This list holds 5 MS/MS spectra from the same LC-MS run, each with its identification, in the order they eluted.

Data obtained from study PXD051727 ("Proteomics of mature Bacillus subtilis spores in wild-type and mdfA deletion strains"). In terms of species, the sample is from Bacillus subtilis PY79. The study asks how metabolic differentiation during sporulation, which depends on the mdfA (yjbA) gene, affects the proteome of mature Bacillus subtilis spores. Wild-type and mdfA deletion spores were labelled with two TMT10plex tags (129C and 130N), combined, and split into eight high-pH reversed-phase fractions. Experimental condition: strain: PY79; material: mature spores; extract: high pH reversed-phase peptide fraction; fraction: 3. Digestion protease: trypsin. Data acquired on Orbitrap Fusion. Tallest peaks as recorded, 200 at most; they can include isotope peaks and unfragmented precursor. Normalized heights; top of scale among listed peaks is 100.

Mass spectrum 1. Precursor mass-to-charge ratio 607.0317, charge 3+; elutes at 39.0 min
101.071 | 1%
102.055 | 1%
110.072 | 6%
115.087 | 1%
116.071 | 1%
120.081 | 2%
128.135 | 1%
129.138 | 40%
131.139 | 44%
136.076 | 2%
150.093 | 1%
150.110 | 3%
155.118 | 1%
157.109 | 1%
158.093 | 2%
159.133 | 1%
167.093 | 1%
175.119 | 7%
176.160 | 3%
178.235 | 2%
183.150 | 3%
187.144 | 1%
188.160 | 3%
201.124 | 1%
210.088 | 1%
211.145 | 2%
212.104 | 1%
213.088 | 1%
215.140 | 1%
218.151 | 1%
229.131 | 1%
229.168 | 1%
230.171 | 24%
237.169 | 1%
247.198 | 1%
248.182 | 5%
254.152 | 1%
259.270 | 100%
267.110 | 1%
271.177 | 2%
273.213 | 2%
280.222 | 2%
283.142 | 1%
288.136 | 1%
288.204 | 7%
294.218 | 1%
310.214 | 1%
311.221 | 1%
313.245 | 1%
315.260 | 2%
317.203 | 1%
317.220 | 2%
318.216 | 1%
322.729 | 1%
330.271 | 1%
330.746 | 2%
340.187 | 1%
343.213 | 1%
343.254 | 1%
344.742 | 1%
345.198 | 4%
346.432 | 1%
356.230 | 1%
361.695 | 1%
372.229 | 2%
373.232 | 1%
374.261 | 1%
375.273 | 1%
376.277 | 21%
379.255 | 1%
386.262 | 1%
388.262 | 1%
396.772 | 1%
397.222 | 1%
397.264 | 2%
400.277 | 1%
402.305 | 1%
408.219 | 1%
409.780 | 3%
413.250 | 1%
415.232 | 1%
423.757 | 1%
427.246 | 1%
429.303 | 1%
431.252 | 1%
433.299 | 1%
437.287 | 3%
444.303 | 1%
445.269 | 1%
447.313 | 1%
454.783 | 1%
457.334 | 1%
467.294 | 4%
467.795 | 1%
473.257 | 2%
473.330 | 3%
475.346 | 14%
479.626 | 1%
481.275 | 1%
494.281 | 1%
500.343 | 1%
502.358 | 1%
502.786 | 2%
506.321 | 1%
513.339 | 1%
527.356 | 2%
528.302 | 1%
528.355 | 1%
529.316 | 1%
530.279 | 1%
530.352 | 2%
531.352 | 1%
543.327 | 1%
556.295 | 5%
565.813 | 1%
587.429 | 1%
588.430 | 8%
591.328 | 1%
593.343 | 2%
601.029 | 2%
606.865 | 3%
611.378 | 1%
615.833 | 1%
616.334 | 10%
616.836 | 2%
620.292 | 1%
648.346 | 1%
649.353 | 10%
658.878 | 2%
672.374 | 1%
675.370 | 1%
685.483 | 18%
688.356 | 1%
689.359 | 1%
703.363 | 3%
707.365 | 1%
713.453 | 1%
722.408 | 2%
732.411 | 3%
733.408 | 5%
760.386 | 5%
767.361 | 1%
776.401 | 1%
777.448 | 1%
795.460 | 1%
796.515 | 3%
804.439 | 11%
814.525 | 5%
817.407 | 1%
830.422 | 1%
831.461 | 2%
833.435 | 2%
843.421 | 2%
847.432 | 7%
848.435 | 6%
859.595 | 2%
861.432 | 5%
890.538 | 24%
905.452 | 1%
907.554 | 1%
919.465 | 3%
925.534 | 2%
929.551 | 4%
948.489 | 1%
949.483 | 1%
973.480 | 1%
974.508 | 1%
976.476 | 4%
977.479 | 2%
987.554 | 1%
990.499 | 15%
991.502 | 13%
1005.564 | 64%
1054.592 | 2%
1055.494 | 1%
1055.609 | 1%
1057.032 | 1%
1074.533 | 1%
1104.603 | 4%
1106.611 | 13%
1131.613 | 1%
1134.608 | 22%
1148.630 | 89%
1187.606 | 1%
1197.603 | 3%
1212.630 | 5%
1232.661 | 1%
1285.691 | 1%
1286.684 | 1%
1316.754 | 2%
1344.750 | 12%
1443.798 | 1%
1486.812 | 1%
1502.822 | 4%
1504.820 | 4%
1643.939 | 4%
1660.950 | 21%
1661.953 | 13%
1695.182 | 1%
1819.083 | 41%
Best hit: (tmt)-K(tmt)TSN(deam)DEPLVK(tmt)
Est. probability: 98%
PTMs: a TMT 6/10/11-plex tag on the N-terminus, a TMT 6/10/11-plex tag on K1, deamidation on N4 and a TMT 6/10/11-plex tag on K10; Share of listed intensity explained: 42%; Backbone bonds with an ion: 9 of 9; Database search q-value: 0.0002; Order not shown by the fragments: none
Fragment matches:
102.055  E immonium
128.135  reporter
129.138  reporter
131.139  reporter
230.171  tag ion
294.218  b1++
310.214  int(PLV)
340.187  int(EPL)
344.742  b2++
376.277  y1+
379.255  b3-H2O++
388.262  b3++
457.334  y2-H2O+
475.346  y2+
494.281  b5-H2O++
587.429  b1+
588.430  y3+
601.029  prec-H2O+++
616.334  b7++
616.836  b7++ M+1
685.483  y4+
722.408  b9++
796.515  y5-H2O+
814.525  y5+
890.538  b4+
929.551  y6+
987.554  b5-H2O+
1005.564  b5+
1106.611  a6+
1131.613  y8+
1134.608  b6+
1232.661  y9+
1316.754  a8+
1344.750  b8+
1819.083  prec+

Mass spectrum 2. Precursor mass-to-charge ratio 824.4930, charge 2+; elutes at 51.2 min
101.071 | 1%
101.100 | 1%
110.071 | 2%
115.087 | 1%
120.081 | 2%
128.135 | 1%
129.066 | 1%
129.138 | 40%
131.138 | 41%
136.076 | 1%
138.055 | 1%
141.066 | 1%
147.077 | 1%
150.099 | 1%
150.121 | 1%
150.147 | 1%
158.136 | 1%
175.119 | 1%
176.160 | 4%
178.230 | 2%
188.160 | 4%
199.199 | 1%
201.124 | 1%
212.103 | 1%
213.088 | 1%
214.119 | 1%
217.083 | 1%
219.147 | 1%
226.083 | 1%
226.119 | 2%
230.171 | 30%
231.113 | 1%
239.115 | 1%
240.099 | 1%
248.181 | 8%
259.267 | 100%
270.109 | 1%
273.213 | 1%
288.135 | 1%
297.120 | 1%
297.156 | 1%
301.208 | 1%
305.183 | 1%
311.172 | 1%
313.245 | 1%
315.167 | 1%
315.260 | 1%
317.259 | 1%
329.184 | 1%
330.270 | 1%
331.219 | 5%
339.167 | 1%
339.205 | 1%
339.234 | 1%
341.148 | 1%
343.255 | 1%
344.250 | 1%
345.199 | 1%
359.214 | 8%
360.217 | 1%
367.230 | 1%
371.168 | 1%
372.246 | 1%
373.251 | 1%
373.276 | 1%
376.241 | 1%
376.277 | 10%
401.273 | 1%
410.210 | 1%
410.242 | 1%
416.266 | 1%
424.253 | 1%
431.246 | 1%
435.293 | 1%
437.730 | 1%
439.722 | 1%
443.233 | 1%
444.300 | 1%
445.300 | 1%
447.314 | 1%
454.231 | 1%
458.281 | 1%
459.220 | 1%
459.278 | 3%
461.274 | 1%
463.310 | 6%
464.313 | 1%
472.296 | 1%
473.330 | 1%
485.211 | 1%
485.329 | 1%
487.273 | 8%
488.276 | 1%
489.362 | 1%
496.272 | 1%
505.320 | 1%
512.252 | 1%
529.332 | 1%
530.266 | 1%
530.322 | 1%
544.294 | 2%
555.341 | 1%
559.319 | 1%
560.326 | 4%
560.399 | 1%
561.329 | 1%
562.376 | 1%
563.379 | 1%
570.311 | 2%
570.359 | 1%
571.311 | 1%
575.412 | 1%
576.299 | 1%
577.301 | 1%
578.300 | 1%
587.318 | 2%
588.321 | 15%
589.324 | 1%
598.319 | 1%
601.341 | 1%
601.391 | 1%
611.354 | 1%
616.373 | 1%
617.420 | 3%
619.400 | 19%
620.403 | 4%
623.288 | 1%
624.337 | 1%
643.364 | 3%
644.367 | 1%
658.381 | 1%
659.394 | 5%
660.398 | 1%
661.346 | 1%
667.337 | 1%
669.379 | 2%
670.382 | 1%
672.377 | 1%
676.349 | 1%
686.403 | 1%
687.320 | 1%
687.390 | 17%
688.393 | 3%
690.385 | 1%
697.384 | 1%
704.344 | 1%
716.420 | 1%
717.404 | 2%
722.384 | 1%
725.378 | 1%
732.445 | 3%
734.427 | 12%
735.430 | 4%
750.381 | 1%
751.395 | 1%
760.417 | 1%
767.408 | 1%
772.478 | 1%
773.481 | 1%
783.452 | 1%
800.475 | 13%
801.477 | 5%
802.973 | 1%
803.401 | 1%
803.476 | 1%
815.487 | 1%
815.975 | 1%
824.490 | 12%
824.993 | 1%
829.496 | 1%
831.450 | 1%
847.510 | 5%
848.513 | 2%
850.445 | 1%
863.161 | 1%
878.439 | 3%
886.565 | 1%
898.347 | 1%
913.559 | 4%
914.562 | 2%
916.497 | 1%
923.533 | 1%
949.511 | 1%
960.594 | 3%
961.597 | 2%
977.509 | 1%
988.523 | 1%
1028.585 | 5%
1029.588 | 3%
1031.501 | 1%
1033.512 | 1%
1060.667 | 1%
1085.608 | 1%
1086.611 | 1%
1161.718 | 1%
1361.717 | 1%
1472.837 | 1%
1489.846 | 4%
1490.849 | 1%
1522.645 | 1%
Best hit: (tmt)-EQTVIIN(deam)GVSK(tmt) as its M+1 isotope
Est. probability: 90%
PTMs: a TMT 6/10/11-plex tag on the N-terminus, deamidation on N7 and a TMT 6/10/11-plex tag on K11; Share of listed intensity explained: 56%; Backbone bonds with an ion: 10 of 10; Order not shown by the fragments: none
Fragment matches:
101.071  Q immonium
128.135  reporter
129.138  reporter
131.138  reporter
201.124  int(TV)
230.171  tag ion
311.172  int(QTV-H2O)
329.184  int(QTV)
331.219  a1+
359.214  b1+
360.217  b1+ M+1
376.277  y1+
445.300  y2-H2O+
459.278  a2+
463.310  y2+
464.313  y2+ M+1
487.273  b2+
488.276  b2+ M+1
560.326  a3+
561.329  a3+ M+1
562.376  y3+
563.379  y3+ M+1
570.311  b3-H2O+
571.311  b3-H2O+ M+1
588.321  b3+
589.324  b3+ M+1
601.391  y4-H2O+
619.400  y4+
620.403  y4+ M+1
659.394  a4+
660.398  a4+ M+1
669.379  b4-H2O+
670.382  b4-H2O+ M+1
687.390  b4+
688.393  b4+ M+1
716.420  y5-H2O+
717.404  y5-NH3+
734.427  y5+
735.430  y5+ M+1
772.478  a5+
773.481  a5+ M+1
783.452  b5-NH3+
800.475  b5+
801.477  b5+ M+1
815.487  prec-NH3++
829.496  y6-H2O+
847.510  y6+
848.513  y6+ M+1
913.559  b6+
914.562  b6+ M+1
960.594  y7+
961.597  y7+ M+1
1028.585  b7+
1029.588  b7+ M+1
1085.608  b8+
1086.611  b8+ M+1

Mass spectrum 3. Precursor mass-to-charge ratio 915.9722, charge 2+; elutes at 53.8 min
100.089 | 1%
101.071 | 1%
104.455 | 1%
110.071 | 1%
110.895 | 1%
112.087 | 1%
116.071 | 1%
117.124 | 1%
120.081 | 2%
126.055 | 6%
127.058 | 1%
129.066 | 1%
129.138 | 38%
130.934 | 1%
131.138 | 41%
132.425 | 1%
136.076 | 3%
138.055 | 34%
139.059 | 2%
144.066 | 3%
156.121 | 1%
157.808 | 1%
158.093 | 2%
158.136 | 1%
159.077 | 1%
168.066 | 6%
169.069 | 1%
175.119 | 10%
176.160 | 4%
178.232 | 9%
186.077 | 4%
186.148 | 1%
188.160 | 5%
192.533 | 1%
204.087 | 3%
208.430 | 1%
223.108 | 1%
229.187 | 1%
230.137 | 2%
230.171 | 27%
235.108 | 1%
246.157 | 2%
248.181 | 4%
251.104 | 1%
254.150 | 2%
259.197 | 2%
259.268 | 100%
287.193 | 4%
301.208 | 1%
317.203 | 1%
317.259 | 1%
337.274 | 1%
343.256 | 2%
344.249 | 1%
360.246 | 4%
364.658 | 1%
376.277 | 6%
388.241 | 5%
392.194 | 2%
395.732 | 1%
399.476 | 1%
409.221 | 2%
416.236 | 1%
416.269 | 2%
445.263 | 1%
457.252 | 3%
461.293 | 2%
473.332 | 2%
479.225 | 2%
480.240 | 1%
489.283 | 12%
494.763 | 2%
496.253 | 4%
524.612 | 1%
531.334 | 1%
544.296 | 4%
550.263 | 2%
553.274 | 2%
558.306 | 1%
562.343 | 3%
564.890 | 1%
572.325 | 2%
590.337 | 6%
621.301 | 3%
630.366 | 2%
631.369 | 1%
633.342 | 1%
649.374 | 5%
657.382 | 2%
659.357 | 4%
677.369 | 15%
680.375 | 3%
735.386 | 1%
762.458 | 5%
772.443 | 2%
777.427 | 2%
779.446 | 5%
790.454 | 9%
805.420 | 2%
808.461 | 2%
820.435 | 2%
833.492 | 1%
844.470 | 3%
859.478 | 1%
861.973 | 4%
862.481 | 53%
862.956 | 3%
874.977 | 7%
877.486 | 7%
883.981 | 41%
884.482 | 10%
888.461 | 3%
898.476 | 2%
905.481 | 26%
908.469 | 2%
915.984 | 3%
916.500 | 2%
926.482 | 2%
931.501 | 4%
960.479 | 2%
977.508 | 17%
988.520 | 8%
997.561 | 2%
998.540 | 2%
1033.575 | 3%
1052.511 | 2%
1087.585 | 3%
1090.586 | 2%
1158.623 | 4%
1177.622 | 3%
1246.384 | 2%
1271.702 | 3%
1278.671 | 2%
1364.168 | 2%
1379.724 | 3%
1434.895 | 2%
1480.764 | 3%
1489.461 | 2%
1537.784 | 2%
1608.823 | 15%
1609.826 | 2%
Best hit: (tmt)-GTTTSLN(deam)M(ox)VALSYAR
Est. probability: 99%
PTMs: a TMT 6/10/11-plex tag on the N-terminus, deamidation on N7 and oxidation on M8; Share of listed intensity explained: 55%; Backbone bonds with an ion: 12 of 14; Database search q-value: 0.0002; Order not shown by the fragments: A10-L11
Fragment matches:
112.087  R-NH3 immonium
129.138  reporter
131.138  reporter
136.076  Y immonium
158.093  y1-NH3+
175.119  y1+
230.171  tag ion
246.157  y2+
259.197  a1+
287.193  b1+
360.246  a2+
388.241  b2+
392.194  y3-NH3+
409.221  y3+
461.293  a3+
479.225  y4-NH3+
496.253  y4+
562.343  a4+
572.325  b4-H2O+
590.337  b4+
649.374  a5+
659.357  b5-H2O+
677.369  b5+
680.375  y6+
762.458  a6+
772.443  b6-H2O+
779.446  y7+
790.454  b6+
862.481  y8-CH4SO+
877.486  a7+
883.981  prec-CH4SO++
884.482  prec-CH4SO++ M+1
888.461  b7-NH3+
905.481  b7+
908.469  y8-H2O+
915.984  prec++
926.482  y8+
977.508  y9-CH4SO+
988.520  b8-CH4SO+
1052.511  b8+
1087.585  b9-CH4SO+
1090.586  y10-CH4SO+
1158.623  b10-CH4SO+
1177.622  y11-CH4SO+
1271.702  b11-CH4SO+
1278.671  y12-CH4SO+
1379.724  y13-CH4SO+
1480.764  y14-CH4SO+

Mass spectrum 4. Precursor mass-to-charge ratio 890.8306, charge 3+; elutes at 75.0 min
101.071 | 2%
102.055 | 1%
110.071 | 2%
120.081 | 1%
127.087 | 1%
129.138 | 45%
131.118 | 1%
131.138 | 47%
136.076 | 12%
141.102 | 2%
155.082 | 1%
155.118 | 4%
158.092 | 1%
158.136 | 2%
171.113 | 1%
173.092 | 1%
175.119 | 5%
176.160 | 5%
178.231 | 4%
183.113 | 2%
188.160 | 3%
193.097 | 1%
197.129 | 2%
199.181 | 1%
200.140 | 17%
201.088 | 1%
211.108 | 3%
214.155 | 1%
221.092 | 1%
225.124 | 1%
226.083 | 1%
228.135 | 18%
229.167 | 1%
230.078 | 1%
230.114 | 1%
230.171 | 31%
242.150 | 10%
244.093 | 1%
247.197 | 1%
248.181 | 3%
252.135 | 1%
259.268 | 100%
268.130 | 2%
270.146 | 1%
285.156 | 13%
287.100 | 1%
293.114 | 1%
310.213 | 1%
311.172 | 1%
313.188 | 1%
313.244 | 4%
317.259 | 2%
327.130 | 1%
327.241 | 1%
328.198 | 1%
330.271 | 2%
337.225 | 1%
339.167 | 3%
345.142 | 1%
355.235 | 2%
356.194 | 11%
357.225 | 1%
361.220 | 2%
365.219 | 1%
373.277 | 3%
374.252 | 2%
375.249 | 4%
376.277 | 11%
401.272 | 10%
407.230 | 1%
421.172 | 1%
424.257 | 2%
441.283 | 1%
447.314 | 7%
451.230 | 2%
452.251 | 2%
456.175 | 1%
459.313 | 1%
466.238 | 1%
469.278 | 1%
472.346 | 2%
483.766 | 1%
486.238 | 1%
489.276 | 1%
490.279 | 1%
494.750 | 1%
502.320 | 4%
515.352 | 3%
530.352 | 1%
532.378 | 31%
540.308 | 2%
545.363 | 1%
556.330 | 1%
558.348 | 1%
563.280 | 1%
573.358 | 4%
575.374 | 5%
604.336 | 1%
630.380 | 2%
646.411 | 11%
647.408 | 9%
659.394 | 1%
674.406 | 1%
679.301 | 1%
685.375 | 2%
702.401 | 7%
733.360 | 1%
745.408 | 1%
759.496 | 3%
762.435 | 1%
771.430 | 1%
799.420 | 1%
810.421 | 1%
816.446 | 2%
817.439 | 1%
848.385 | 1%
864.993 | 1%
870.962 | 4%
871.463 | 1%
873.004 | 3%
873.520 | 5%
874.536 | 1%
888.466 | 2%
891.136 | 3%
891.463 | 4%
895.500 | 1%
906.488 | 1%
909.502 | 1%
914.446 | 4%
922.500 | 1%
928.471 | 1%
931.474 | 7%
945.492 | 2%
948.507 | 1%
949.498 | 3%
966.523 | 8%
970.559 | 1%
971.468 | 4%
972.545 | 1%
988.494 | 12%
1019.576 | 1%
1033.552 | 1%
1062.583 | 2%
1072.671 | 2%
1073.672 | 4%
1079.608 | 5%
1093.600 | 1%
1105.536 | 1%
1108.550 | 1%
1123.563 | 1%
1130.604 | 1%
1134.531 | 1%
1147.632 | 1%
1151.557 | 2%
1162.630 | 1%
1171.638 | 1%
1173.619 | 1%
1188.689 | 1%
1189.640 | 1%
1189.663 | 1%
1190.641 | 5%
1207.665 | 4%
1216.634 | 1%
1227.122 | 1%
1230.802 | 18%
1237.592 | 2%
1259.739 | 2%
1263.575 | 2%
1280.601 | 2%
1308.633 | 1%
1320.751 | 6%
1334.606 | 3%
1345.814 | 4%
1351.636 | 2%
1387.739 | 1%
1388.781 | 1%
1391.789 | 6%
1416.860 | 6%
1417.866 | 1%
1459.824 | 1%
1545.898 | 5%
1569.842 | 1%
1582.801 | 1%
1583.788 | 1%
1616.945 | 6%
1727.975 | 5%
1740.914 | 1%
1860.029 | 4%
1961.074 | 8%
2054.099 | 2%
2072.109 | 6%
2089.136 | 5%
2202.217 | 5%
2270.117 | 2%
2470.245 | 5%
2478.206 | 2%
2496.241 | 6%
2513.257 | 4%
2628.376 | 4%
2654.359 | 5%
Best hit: NIGAILQTDQAEADK(tmt)NIAQAK(tmt)
Est. probability: 99%
PTMs: a TMT 6/10/11-plex tag on K15 and a TMT 6/10/11-plex tag on K21; Share of listed intensity explained: 42%; Backbone bonds with an ion: 18 of 20; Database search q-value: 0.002; Order not shown by the fragments: N1-I2, K15-N16
Fragment matches:
101.071  Q immonium
102.055  E immonium
129.138  reporter
131.138  reporter
200.140  a2+
211.108  b2-NH3+
228.135  b2+
230.171  tag ion
242.150  int(IGA)
268.130  b3-NH3+
285.156  b3+
313.188  int(IAQ)
327.130  int(QTD-H2O)
328.198  a4+
339.167  b4-NH3+
345.142  int(QTD)
355.235  int(ILQ)
356.194  b4+
376.277  y1+
441.283  a5+
447.314  y2+
452.251  b5-NH3+
469.278  b5+
558.348  y3-NH3+
575.374  y3+
646.411  y4+
647.408  y4+ M+1
759.496  y5+
873.004  y12++
1230.802  y7+
1345.814  y8+
1416.860  y9+
1417.866  y9+ M+1
1545.898  y10+
1616.945  y11+
1727.975  y12-NH3+
1860.029  y13+
1961.074  y14+
2072.109  y15-NH3+
2089.136  y15+
2202.217  y16+

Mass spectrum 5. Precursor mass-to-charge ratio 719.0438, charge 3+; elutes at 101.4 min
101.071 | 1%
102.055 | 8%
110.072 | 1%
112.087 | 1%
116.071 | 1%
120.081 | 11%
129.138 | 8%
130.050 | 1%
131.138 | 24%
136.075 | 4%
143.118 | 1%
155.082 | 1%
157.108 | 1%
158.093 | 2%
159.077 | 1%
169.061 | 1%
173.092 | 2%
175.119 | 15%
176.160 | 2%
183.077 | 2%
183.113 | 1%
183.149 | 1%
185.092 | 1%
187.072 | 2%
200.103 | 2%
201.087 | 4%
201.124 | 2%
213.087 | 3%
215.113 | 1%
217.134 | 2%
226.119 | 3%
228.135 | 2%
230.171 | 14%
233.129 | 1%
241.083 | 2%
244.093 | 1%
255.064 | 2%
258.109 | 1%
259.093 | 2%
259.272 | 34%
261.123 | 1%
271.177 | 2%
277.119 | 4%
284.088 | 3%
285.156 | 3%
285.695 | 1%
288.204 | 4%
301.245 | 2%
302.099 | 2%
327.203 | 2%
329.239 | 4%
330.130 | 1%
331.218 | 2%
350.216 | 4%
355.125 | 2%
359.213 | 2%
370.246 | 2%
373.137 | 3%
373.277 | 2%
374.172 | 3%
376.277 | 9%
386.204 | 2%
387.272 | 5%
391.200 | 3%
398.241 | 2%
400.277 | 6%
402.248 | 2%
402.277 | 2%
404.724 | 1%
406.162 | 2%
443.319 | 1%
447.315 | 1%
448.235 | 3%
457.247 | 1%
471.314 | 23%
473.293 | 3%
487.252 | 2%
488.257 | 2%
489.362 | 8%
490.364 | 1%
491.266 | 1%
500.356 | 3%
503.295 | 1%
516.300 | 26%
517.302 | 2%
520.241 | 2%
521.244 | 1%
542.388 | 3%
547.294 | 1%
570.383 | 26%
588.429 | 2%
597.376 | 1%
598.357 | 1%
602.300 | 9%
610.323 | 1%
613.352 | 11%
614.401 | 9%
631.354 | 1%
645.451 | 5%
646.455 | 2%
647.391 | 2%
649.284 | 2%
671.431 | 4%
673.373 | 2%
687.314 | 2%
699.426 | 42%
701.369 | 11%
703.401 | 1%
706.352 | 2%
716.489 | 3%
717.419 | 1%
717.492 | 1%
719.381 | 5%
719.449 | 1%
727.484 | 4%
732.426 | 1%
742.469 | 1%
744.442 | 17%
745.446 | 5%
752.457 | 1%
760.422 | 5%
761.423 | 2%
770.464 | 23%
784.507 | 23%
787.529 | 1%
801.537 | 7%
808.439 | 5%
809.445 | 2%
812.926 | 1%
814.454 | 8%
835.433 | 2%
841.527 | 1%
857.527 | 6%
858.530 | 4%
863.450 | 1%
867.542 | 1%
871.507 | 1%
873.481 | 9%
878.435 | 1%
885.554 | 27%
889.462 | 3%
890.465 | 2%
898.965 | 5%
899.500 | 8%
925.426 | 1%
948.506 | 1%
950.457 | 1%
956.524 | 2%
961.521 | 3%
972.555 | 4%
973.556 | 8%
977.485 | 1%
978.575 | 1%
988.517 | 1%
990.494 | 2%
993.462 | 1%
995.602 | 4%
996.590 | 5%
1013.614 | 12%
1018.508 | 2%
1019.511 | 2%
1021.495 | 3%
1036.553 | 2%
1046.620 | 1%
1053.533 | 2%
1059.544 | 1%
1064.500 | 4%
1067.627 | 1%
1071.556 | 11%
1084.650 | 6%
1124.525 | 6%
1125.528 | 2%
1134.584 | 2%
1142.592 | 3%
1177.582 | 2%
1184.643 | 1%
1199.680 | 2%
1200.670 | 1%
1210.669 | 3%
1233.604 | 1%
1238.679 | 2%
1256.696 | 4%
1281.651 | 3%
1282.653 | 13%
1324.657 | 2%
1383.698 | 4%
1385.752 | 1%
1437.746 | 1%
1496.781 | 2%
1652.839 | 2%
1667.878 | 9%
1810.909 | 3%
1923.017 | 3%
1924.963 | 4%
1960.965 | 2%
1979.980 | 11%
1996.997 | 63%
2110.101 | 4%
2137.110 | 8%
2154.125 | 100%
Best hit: (tmt)-EENVLFIADEIQTGLGR with a sodium ion in place of a proton (+21.982 Da); the site is not settled
Est. probability: 85%
Fragment matches:
101.071  Q immonium
102.055  E immonium
112.087  R-NH3 immonium
120.081  F immonium
129.138  reporter
131.138  reporter
157.108  y1-H2O+
158.093  y1-NH3+
175.119  y1+
215.113  y2-NH3+
230.171  tag ion
331.218  a1+
359.213  b1+
402.248  y4+
488.257  b2+
503.295  y5+
602.300  b3+
631.354  y6+
673.373  a4+
701.369  b4+
744.442  y7+
745.446  y7+ M+1
814.454  b5+
873.481  y8+
898.965  y16++
961.521  b6+
993.462  y9-NH3+
1064.500  y10-NH3+
1177.582  y11-NH3+
1282.653  b9+
1324.657  y12-NH3+
1437.746  y13-NH3+
1652.839  b12+
1667.878  y15+
1810.909  b14+